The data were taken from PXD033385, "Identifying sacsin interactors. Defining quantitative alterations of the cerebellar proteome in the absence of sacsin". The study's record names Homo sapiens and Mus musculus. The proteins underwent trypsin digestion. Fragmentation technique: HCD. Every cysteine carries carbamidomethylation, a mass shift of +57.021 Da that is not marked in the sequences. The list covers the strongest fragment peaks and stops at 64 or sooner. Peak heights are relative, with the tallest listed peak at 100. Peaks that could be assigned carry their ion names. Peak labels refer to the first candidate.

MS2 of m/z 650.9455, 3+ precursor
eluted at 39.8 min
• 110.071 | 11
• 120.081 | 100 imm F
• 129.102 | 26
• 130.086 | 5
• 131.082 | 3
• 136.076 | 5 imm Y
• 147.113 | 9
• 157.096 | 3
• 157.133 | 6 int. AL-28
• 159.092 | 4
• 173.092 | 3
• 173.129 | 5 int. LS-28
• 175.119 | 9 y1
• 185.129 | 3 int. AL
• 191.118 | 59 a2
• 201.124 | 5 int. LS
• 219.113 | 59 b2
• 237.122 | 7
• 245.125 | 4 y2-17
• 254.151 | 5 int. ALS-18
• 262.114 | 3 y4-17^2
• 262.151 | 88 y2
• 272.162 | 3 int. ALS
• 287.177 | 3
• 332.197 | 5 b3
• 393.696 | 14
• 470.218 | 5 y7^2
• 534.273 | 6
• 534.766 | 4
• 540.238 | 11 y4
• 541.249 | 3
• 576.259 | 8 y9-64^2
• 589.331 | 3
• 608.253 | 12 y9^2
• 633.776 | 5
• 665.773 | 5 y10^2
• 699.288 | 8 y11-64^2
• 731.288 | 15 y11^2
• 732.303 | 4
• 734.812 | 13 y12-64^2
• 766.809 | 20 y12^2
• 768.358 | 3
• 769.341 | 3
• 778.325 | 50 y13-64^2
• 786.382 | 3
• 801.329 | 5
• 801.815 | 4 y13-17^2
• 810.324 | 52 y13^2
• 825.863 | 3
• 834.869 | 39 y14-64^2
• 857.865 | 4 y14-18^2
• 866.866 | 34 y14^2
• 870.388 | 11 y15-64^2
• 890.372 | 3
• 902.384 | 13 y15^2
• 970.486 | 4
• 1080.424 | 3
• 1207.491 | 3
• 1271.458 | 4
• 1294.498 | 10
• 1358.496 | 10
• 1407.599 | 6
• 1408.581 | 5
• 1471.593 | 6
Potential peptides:
* FALSAMDM(+15.99)EQRDYDSR - almost certain
Molecular formula: C80H123N23O30S2 | Calculated monoisotopic mass: 1949.8248 Da | Cleavages seen: 11 of 15 | Precursor neutral mass: 1949.815 Da | Order taken from the database: M8-E9, Q10-D12, Y13-D14